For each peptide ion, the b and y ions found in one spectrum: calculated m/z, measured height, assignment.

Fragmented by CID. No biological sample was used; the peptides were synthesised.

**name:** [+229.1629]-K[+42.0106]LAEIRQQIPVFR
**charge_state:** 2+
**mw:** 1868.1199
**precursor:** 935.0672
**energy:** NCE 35
peak_mz,abundance,Ion
322.187,400,y2
400.276,5801,b1
421.256,200,y3
444.259,300,y7²⁺
491.816,300,b6²⁺
513.360,3201,b2
518.309,5498,y4
522.309,100,y8²⁺
555.845,300,b7²⁺
578.851,2000,y9²⁺
584.397,4099,b3
619.875,4199,b8²⁺
631.393,1400,y5
643.372,500,y10²⁺
676.417,4299,b9²⁺
678.891,600,y11²⁺
713.440,10000,b4
724.943,1801,b10²⁺
735.433,1000,y12²⁺
759.451,1400,y6
774.477,5400,b11²⁺
826.524,3401,b5
848.011,5801,b12²⁺
887.510,4299,y7
982.625,2500,b6
1043.611,500,y8
1110.683,1000,b7
1156.695,5400,y9
1238.742,1600,b8
1285.738,300,y10
1351.826,5298,b9
1356.775,300,y11
1448.879,200,b10
1469.859,400,y12
1547.947,1200,b11
1695.016,3999,b12
//

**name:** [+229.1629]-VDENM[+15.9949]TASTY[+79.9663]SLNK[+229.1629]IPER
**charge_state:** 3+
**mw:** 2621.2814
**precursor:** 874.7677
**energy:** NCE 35
peak_mz,abundance,Ion
329.239,700,b1
401.214,5698,y3
436.282,800,y5²⁺
444.266,3000,b2
493.303,1000,y6²⁺
514.298,1500,y4
549.845,600,y7²⁺
573.308,1200,b3
593.361,1000,y8²⁺
687.351,1000,b4
714.876,800,y9²⁺
765.400,900,y10²⁺
808.916,3601,y11²⁺
834.386,1600,b5
844.435,2100,y12²⁺
894.958,800,y13²⁺
935.434,300,b6
968.476,500,y14²⁺
985.599,600,y6
1006.471,1899,b7
1025.498,800,y15²⁺
1055.002,2700,b14²⁺
1090.019,1100,y16²⁺
1093.503,1000,b8
1098.683,700,y7
1111.544,10000,b15²⁺
1147.532,1200,y17²⁺
1185.715,600,y8
1194.551,200,b9
1224.592,3201,b17²⁺
1616.825,200,y11
1687.862,300,y12
1751.740,200,b13
//

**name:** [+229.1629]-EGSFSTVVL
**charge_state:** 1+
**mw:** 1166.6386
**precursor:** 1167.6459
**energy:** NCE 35
peak_mz,abundance,Ion
416.234,100,b2
503.266,500,b3
650.335,800,b4
737.367,1200,b5
838.414,3000,b6
937.483,7998,b7
1036.551,10000,b8
//

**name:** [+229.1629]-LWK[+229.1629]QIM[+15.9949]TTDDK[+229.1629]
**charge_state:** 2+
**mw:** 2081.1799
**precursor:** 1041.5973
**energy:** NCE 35
peak_mz,abundance,Ion
343.254,700,b1
376.276,8501,y1
491.303,7900,y2
529.334,500,b2
598.805,100,y8²⁺
606.330,600,y3
637.888,600,b6²⁺
688.412,100,b7²⁺
707.377,700,y4
777.434,400,y9²⁺
796.450,1700,b9²⁺
808.425,2600,y5
853.963,3301,b10²⁺
870.474,900,y10²⁺
886.591,1700,b3
955.460,3701,y6
1014.650,5898,b4
1068.544,700,y7
1127.734,2500,b5
1196.603,500,y8
1274.770,1000,b6
1375.817,500,b7
1476.865,400,b8
1553.861,500,y9
1591.892,6201,b9
1706.919,10000,b10
1739.940,400,y10
//

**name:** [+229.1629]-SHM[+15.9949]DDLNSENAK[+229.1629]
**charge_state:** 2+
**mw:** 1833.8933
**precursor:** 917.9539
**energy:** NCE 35
peak_mz,abundance,Ion
376.276,2000,y1
454.261,2000,b2
561.356,3000,y3
716.323,5000,b4
831.350,5000,b5
891.473,2000,y6
944.435,1000,b6
1004.557,10000,y7
1119.584,8999,y8
1234.611,2000,y9
1274.552,2000,b9
//

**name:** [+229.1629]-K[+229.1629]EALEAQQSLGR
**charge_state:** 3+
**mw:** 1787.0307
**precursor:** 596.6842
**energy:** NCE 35
peak_mz,abundance,Ion
173.116,100,y3²⁺
175.119,300,y1
216.632,100,y4²⁺
232.140,500,y2
280.661,1600,y5²⁺
294.218,1000,b1²⁺
344.690,2900,y6²⁺
345.224,2000,y3
358.739,9502,b2²⁺
380.209,1300,y7²⁺
394.258,7700,b3²⁺
432.257,2000,y4
450.800,4500,b4²⁺
501.272,2600,y9²⁺
515.321,10000,b5²⁺
536.791,700,y10²⁺
550.839,6401,b6²⁺
560.315,2800,y5
601.312,800,y11²⁺
614.869,6299,b7²⁺
678.898,5498,b8²⁺
688.374,2400,y6
716.471,400,b2
722.414,2500,b9²⁺
759.411,5698,y7
778.956,600,b10²⁺
787.508,600,b3
807.467,2800,b11²⁺
888.453,3000,y8
900.592,500,b4
1001.537,1500,y9
1029.635,600,b5
1072.575,1899,y10
1100.672,500,b6
1201.617,600,y11
1228.730,300,b7
//

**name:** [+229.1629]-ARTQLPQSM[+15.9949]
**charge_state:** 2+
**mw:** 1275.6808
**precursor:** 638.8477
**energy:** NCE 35
peak_mz,abundance,Ion
253.085,1100,y2
301.207,300,b1
343.711,300,b4²⁺
381.144,200,y3
400.253,700,b5²⁺
448.779,800,b6²⁺
457.308,700,b2
478.197,6201,y4
488.748,400,y8²⁺
512.809,5801,b7²⁺
556.325,8701,b8²⁺
558.356,500,b3
591.281,1000,y5
686.415,1500,b4
799.499,10000,b5
820.387,100,y7
896.552,200,b6
976.488,400,y8
1024.610,1899,b7
1111.642,700,b8
//

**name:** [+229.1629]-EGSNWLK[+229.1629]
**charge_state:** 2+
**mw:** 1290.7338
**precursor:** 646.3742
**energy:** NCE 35
peak_mz,abundance,Ion
359.213,2700,b1
376.276,6299,y1
416.234,1100,b2
489.360,3899,y2
503.266,1300,b3
617.309,10000,b4
675.439,2600,y3
789.482,1801,y4
803.389,4399,b5
876.514,1200,y5
916.473,4600,b6
933.536,5698,y6
//

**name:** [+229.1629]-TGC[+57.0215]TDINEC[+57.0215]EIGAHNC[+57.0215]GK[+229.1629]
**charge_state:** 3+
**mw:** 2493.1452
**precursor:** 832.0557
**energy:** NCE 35
peak_mz,abundance,Ion
331.218,454,b1
376.276,2272,y1
422.718,2953,y5²⁺
433.297,2727,y2
458.237,2953,y6²⁺
486.748,2500,y7²⁺
543.290,3409,y8²⁺
548.270,1136,b3
593.328,5000,y3
607.811,227,y9²⁺
649.318,2953,b4
687.826,3409,y10²⁺
707.371,10000,y4
752.348,1363,y11²⁺
764.345,6135,b5
809.369,2272,y12²⁺
844.430,1818,y5
865.911,2500,y13²⁺
877.429,5000,b6
894.398,2953,b14²⁺
915.467,2272,y6
923.425,3409,y14²⁺
951.420,1591,b15²⁺
972.488,5682,y7
973.949,909,y15²⁺
991.472,2500,b7
1053.964,909,y16²⁺
1059.946,1591,b17²⁺
1082.475,454,y17²⁺
1085.572,682,y8
1120.514,2953,b8
1214.615,909,y9
1280.545,227,b9
1409.587,2953,b10
1522.672,909,b11
1579.693,1363,b12
1650.730,1818,b13
//

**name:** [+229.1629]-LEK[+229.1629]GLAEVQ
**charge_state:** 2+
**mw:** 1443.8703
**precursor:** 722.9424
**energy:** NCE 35
peak_mz,abundance,Ion
343.254,200,b1
443.792,400,b4²⁺
472.297,400,b2
500.334,1000,b5²⁺
535.852,1801,b6²⁺
600.374,10000,b7²⁺
649.908,6001,b8²⁺
829.555,200,b3
973.588,400,y7
999.660,300,b5
1070.697,300,b6
1102.631,300,y8
1199.740,400,b7
1298.808,300,b8
//

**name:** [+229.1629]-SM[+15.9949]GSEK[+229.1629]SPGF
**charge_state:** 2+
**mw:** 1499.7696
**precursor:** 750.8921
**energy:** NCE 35
peak_mz,abundance,Ion
547.799,3333,b6²⁺
591.315,10000,b7²⁺
668.353,3333,b9²⁺
764.450,3333,y5
//

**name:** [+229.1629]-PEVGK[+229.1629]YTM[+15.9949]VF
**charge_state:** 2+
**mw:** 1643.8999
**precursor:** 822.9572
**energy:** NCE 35
peak_mz,abundance,Ion
412.190,200,y3
456.266,2600,b2
485.310,800,b5²⁺
513.238,400,y4
517.283,200,y6²⁺
545.794,900,y7²⁺
555.334,1400,b3
566.842,1200,b6²⁺
595.328,600,y8²⁺
612.355,800,b4
617.366,3301,b7²⁺
659.849,1700,y9²⁺
676.301,1200,y5
690.883,4700,b8²⁺
740.418,10000,b9²⁺
969.613,700,b5
1033.559,200,y6
1090.580,1100,y7
1132.677,500,b6
1189.649,1000,y8
1233.724,300,b7
//

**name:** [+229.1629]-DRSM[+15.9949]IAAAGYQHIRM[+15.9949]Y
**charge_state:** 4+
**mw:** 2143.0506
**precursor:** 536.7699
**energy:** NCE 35
peak_mz,abundance,Ion
345.197,435,b1
368.186,1305,b4²⁺
485.218,1740,y3
495.766,4348,b7²⁺
501.298,870,b2
513.745,435,y7²⁺
516.259,10000,b12³⁺
553.954,870,b13³⁺
559.795,6523,b9²⁺
598.302,2174,y4
600.628,870,y15³⁺
605.988,1305,b14³⁺
613.293,435,y10²⁺
641.327,3914,b10²⁺
648.811,435,y11²⁺
655.000,870,b15³⁺
705.356,6089,b11²⁺
735.361,2610,y5
//